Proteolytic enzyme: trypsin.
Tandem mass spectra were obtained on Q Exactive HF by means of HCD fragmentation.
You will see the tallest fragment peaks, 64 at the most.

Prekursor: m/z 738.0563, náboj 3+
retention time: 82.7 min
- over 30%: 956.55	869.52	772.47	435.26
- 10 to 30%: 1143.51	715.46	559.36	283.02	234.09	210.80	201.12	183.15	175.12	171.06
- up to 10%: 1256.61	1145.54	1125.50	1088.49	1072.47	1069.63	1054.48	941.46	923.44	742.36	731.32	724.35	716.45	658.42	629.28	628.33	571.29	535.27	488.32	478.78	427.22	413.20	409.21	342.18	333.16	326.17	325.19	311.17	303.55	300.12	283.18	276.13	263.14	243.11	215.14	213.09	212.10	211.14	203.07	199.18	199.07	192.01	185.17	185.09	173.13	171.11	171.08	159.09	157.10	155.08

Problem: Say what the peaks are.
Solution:
- internal PG, 155.08
- internal GV, 157.10
- internal LG, 171.11
- internal LS-CO, 173.13
- y1, 175.12
- internal PL-CO, 183.15
- internal SP, 185.09
- internal LS, 201.12
- b2, 203.07
- internal PL, 211.14
- internal PGG, 212.10
- internal DP, 213.09
- internal TL, 215.14
- b3, 300.12
- internal PGGV, 311.17
- internal DPL, 326.17
- b4, 413.20
- internal PLDT, 427.22
- y9(2+), 435.26
- y10(2+), 478.78
- y4, 488.32
- y5, 559.36
- b6, 629.28
- y6, 658.42
- b7-H2O, 724.35
- b7, 742.36
- y8, 772.47
- y9, 869.52
- y10, 956.55
- y11, 1069.63
- b11, 1072.47
- b12-H2O, 1125.50
- b12, 1143.51
- b13, 1256.61

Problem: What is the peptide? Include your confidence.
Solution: SDPLDTLGSEGALSPGGVASLLR
Match probability: 0.99
Close rivals: none in contention

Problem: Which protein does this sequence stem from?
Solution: Complement C4-A (C4A, P0C0L4), residues 983 to 1005; it is shared, with other genes numbering 1.

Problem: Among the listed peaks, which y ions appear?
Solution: y1, y4, y5, y6, y8, y9, y10 and y11.